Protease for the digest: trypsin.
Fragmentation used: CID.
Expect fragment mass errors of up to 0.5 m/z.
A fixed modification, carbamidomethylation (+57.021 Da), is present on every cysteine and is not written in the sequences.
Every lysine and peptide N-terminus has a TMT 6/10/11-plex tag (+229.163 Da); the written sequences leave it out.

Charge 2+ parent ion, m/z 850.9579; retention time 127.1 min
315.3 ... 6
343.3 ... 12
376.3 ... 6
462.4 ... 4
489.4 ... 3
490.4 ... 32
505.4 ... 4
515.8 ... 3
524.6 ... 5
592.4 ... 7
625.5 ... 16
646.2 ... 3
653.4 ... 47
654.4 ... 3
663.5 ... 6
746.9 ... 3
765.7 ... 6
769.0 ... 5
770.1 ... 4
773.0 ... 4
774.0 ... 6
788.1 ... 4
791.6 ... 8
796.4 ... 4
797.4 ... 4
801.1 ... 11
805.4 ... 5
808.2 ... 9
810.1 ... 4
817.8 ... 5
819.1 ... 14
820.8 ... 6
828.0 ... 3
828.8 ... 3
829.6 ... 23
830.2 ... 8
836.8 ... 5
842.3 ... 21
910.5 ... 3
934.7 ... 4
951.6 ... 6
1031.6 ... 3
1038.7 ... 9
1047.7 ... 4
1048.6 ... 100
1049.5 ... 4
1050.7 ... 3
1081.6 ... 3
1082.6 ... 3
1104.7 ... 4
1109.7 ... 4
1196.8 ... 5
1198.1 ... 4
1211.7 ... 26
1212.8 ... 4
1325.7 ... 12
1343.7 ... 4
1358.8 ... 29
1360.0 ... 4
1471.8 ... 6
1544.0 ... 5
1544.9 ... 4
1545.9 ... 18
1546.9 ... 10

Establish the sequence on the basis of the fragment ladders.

The neutral mass of the precursor (m/z 850.9579, 2+) is 1699.901 Da.

The y-ion series, read from the C-terminus, with a start of 19.018 (water plus a proton):
y1 376.3: +357.3 = K(+229.16)
y2 505.4: +129.1 = E
y3 592.4: +87.0 = S
y4 663.5: +71.1 = A
y5 791.6: +128.1 = Q
y6 951.6: +160.0 = C(+57.02)
y7 1048.6: +97.0 = P
y8 1211.7: +163.1 = Y
y9 1358.8: +147.1 = F
Mass difference, last y ion to MH+: 342.1 = L/I with the terminal +229.16

b series read N-terminus first; origin at a proton (1.007):
b1 343.3: +342.3 = L/I with the terminal +229.16
b2 490.4: +147.1 = F
b3 653.4: +163.0 = Y
b5 910.5: +257.1 = possibly A + W, or C(+57.02) + P, or E + Q, or R + T
b6 1038.7: +128.2 = Q
b7 1109.7: +71.0 = A
b8 1196.8: +87.1 = S
b9 1325.7: +128.9 = E
From the last b ion to the whole peptide (MH+, less water): 357.2 = K(+229.16)

The sequence assigned to this spectrum is LFYPCQASEK, and its computed mass is 1699.901 Da. These steps cannot tell L from I.

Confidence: firm, 99%
Fragment assignments: y1+ 376.3 | y2+ 505.4 | y3+ 592.4 | y4+ 663.5 | y5+ 791.6 | y6+ 951.6 | y7+ 1048.6 | y8+ 1211.7 | y9+ 1358.8 | b1+ 343.3 | b2+ 490.4 | b3+ 653.4 | b5+ 910.5 | b6+ 1038.7 | b7+ 1109.7 | b8+ 1196.8 | b9+ 1325.7 | y7-NH3+ 1031.6 | a1+ 315.3 | a2+ 462.4 | a3+ 625.5 | a7+ 1081.6 | precursor-H2O++ 842.3 | b3+ M+1 654.4 | y7+ M+1 1049.5 | y8+ M+1 1212.8 | y9+ M+1 1360.0